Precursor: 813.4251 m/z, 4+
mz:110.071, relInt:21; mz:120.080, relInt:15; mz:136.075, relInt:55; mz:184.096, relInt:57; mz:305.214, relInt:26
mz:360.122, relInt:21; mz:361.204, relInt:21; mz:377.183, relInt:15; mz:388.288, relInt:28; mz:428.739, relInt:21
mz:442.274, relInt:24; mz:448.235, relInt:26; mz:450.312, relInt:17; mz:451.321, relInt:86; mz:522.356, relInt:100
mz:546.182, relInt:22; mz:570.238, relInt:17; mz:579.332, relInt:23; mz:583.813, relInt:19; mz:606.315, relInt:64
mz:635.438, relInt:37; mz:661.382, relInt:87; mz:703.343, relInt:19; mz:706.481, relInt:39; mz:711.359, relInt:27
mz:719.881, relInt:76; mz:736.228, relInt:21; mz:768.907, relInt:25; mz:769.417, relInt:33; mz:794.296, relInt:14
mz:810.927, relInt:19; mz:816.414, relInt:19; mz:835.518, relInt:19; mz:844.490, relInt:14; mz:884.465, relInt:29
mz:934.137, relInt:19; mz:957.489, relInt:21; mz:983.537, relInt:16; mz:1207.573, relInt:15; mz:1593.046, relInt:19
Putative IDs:
- [TMTpro]-HHAAYVNNLNVTEEK[Succinyl]YQEALAK[TMTpro]: high, 85%
Modified residues: a TMTpro tag on the N-terminus, succinylation on K15 and a TMTpro tag on K22
Chemical formula: C132[13C]14H226N34[15N]4O45
Explained intensity: 60%
Protein match: Superoxide dismutase [Mn], mitochondrial (SOD2, P04179)
Location: 54-75
Neutral mass: 3249.671 Da
Residues whose order the peaks leave open: L9-N10, T12-Q17
Annotation: 522.356 y2, 451.321 y1, 719.881 b10 2+, 606.315 b8 2+, 136.075 immonium Y, 706.481 y4, 635.438 y3, 769.417 b11 2+, 884.465 b5, 711.359 b10-NH3 2+, 305.214 cleaved tag, 442.274 b1, 579.332 b2, 110.071 immonium H, 361.204 b4 2+, 835.518 y5, 934.137 b21 3+, 810.927 b12-H2O 2+, 983.537 b6, 377.183 YVN internal

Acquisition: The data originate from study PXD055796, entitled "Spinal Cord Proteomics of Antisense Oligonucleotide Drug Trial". Biological source: Homo sapiens. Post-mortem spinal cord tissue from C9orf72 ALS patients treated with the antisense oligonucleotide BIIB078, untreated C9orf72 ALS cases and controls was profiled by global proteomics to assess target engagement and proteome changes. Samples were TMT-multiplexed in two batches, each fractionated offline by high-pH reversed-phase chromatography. Experimental condition: run type: fraction series; material: spinal cord tissue; extract: high-pH reversed-phase peptide fraction; fraction: 62. The sample was digested using trypsin. Fragmentation was carried out by HCD, with Orbitrap Astral as the instrument.